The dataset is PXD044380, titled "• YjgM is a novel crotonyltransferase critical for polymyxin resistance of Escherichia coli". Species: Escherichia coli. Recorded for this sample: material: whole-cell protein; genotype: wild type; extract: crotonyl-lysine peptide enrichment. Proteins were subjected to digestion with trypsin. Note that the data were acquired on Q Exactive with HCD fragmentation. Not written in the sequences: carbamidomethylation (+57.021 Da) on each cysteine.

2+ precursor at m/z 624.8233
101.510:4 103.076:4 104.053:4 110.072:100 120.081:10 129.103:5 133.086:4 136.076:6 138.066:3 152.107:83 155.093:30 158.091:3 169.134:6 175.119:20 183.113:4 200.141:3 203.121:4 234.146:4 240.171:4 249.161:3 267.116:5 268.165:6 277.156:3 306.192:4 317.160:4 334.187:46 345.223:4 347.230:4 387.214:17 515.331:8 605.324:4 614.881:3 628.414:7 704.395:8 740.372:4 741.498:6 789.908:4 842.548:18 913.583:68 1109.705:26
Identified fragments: nothing assigned
Top candidate: unassigned
Precursor neutral mass: 1247.632 Da